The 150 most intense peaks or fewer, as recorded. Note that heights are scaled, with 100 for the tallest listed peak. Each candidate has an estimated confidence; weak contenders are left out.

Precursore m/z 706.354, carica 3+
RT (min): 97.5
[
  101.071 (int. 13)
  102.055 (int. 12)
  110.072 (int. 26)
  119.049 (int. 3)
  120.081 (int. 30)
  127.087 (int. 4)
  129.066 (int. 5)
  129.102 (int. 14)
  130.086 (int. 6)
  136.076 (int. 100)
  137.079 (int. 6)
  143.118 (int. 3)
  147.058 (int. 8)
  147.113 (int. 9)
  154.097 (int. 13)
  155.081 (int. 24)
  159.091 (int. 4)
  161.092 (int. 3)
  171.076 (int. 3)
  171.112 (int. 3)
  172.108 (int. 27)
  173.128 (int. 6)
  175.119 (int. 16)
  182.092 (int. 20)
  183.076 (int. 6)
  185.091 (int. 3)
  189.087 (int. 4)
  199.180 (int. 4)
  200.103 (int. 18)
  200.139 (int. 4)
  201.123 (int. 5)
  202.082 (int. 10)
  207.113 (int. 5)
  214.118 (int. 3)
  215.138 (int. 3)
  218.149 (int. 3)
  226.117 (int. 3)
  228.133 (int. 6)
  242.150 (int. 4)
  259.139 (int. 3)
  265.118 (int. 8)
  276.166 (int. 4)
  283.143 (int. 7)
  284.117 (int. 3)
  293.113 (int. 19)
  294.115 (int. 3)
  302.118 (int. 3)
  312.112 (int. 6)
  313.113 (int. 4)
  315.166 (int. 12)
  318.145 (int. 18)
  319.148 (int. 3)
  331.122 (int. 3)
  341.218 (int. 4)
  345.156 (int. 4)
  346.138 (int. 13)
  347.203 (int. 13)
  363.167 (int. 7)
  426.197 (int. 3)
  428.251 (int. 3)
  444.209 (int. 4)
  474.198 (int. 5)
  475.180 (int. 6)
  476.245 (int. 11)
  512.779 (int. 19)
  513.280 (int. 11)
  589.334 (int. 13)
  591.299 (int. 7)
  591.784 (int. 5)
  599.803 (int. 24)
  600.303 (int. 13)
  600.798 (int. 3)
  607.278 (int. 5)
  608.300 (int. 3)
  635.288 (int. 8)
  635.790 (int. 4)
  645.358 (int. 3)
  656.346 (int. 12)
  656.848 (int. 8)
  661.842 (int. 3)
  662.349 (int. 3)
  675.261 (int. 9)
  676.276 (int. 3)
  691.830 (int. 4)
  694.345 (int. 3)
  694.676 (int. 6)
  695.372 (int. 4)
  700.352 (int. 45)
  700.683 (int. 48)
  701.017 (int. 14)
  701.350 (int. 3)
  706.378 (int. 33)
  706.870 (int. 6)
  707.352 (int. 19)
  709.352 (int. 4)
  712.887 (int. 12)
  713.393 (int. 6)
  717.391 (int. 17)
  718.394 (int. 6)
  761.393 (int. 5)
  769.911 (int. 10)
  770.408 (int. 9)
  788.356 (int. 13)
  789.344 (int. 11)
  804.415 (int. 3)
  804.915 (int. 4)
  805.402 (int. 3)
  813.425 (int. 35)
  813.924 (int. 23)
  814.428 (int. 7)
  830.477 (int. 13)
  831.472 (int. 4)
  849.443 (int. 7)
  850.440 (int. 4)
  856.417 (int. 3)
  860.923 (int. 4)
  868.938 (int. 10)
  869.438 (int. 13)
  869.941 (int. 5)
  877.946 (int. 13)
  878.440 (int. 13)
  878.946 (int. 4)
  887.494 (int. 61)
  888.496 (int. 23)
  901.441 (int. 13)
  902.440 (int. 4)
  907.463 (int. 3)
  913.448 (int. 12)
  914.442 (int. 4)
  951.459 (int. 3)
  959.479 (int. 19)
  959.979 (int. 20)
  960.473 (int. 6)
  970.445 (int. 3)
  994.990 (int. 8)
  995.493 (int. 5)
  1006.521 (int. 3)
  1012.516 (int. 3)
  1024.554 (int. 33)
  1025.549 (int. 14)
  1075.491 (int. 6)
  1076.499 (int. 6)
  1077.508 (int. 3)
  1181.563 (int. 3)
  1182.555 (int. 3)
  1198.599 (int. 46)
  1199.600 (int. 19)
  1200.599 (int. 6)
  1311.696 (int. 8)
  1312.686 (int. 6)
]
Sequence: QAYESNLIC(pam)HGLQLEATR [90%]
Molecular formula: C90H145N27O30S
Monoisotopic mass: 2116.0371 Da
Matched intensity: 75%
Cleavages seen: 17 of 17
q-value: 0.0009
Marked peaks: 101.071 is a1, 102.055 is imm(E), 110.072 is imm(H), 136.076 is imm(Y), 137.079 is imm(Y) iso1, 143.118 is internal GL-CO, 171.112 is internal GL, 172.108 is a2, 175.119 is y1, 182.092 is b2-H2O, 183.076 is b2-NH3, 200.103 is b2, 200.139 is internal NL-CO, 202.082 is internal SN, 228.133 is internal NL, 242.150 is internal LQ, 259.139 is y2-NH3, 265.118 is internal YE-CO, 276.166 is y2, 284.117 is internal C(pam)H-CO, 293.113 is internal YE, 294.115 is internal YE iso1, 312.112 is internal C(pam)H, 313.113 is internal ESN-H2O, 315.166 is internal SNL, 331.122 is internal ESN, 341.218 is internal NLI, 345.156 is b3-H2O, 346.138 is b3-NH3, 347.203 is y3, 363.167 is b3, 428.251 is internal SNLI, 444.209 is internal ESNL, 474.198 is b4-H2O, 475.180 is b4-NH3, 476.245 is y4, 512.779 is y9(2+), 513.280 is y9(2+) iso1, 589.334 is y5, 599.803 is y10(2+), 600.303 is y10(2+) iso1, 635.288 is b11-H2O(2+), 635.790 is b11-H2O(2+) iso1, 656.346 is y11(2+), 656.848 is y11(2+) iso1, 691.830 is b12-H2O(2+), 700.352 is precursor-H2O(3+), 700.683 is precursor-H2O(3+) iso1, 701.017 is precursor-H2O(3+) iso2, 701.350 is precursor-H2O(3+) iso3, 712.887 is y12(2+), 713.393 is y12(2+) iso1, 717.391 is y6, 718.394 is y6 iso1, 761.393 is y13-NH3(2+), 769.911 is y13(2+), 770.408 is y13(2+) iso1, 788.356 is b7-H2O, 789.344 is b7-NH3, 804.415 is y14-H2O(2+), 804.915 is y14-NH3(2+), 813.425 is y14(2+), 813.924 is y14(2+) iso1, 814.428 is y14(2+) iso2, 830.477 is y7, 868.938 is y15-H2O(2+), 869.438 is y15-NH3(2+), 869.941 is y15-NH3(2+) iso1, 877.946 is y15(2+), 878.440 is y15(2+) iso1, 878.946 is y15(2+) iso2, 887.494 is y8, 888.496 is y8 iso1, 901.441 is b8-H2O, 902.440 is b8-H2O iso1, 959.479 is y16(2+), 959.979 is y16(2+) iso1, 960.473 is y16(2+) iso2, 994.990 is y17(2+), 995.493 is y17(2+) iso1, 1024.554 is y9, 1025.549 is y9 iso1, 1075.491 is b9-H2O, 1076.499 is b9-H2O iso1, 1077.508 is b9-H2O iso2, 1181.563 is y10-NH3, 1198.599 is y10, 1199.600 is y10 iso1, 1200.599 is y10 iso2, 1311.696 is y11

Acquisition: The sample material stems from Mus musculus. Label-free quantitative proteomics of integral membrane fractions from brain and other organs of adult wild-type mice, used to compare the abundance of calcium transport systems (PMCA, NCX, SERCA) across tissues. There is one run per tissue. Experimental condition: genotype: wild type; material: intestine; extract: integral membrane fraction (carbonate-extracted); time: adult. The peptides result from digestion with trypsin.